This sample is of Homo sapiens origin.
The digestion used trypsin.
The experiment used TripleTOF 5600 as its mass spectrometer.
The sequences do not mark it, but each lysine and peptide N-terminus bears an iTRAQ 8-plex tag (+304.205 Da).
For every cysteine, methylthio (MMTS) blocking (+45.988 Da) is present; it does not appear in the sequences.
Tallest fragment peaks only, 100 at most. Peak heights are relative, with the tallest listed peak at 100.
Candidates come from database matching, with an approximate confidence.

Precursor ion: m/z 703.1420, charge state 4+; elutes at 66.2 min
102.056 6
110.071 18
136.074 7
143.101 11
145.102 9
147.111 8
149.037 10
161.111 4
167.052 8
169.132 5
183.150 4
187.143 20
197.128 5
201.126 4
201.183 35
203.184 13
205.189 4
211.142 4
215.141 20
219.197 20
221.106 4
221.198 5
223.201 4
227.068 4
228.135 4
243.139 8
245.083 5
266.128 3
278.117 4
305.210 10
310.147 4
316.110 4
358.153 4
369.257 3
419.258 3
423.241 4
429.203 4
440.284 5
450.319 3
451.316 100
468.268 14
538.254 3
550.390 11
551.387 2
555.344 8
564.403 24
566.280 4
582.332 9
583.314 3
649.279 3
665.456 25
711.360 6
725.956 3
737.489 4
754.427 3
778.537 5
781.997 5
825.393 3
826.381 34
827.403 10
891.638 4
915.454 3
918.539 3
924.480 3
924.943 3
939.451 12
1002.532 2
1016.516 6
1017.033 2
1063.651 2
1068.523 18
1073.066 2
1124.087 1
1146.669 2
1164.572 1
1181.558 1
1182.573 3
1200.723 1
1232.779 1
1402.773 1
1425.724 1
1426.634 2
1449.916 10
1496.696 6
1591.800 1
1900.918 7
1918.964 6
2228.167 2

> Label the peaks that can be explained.
451.32 [y1 +K]; 564.40 [y2 +L]; 665.46 [y3 +T]; 778.54 [y4 +L]; 468.27 [b1 +Y]; 711.36 [b3 +NE]; 826.38 [b4 +D]; 1068.52 [b6 +LE]; 1496.70 [b10]; 1918.96 [b14]; 1016.52 [b15²⁺ +I]; 1073.07 [b16²⁺ +L]; 1164.57 [b7-NH3]; 1591.80 [b11-H2O]; 915.45 [b13-H2O²⁺]; 1900.92 [b14-H2O]; 2228.17 [b17-H2O]; 440.28 [a1]; 187.14 [LT-CO internal]; 197.13 [LT-H2O internal]; 215.14 [LT internal]; 102.06 [Imm-E]; 110.07 [Imm-H]; 136.07 [Imm-Y]

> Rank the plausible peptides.
YNEDLELEDAIHTAILTLK, near certain

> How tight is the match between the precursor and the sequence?
Calculated m/z 703.1415 implies an error of +0.7 ppm.